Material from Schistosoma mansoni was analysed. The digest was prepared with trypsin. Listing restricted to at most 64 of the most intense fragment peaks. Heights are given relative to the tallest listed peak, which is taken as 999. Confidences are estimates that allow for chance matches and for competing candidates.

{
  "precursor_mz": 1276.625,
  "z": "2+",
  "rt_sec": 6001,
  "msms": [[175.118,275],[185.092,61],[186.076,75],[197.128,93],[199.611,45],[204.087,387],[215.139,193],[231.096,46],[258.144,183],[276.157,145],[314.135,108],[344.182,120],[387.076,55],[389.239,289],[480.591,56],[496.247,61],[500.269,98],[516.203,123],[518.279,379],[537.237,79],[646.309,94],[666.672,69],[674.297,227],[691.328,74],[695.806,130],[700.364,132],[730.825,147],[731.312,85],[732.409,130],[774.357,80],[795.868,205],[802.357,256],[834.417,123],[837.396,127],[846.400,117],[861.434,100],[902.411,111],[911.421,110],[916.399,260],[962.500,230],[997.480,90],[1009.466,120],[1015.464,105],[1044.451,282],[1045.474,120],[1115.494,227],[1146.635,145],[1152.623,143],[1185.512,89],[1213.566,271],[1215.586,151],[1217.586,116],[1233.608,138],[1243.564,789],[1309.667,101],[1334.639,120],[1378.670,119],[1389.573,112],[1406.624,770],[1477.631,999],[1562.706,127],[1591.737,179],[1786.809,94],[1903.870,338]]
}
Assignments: int LT-H2O at 197.128, int LT at 215.139, int TE at 231.096, y2-H2O at 258.144, y2 at 276.157, int LTE at 344.182, y3 at 389.239, y4-H2O at 500.269, y4 at 518.279, b5 at 537.237, b6 at 674.297, b13-NH3 2+ at 730.825, y6 at 732.409, a7 at 774.357, b14 2+ at 795.868, b7 at 802.357, b15-H2O 2+ at 837.396, b15 2+ at 846.400, b16-NH3 2+ at 902.411, b8 at 916.399, y8 at 962.500, b18-NH3 2+ at 1009.466, b9 at 1044.451, b10 at 1115.494, y10 at 1146.635, b11 at 1243.564, y11 at 1309.667, b12-NH3 at 1389.573, b12 at 1406.624, b13 at 1477.631, b17-H2O at 1903.870
ID: IDHGNHQNQAQYALTETLELEK, probability 99%
Mods: none | Backbone bonds with an ion: 15 of 21 | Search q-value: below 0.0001 | Neutral mass: 2551.235 Da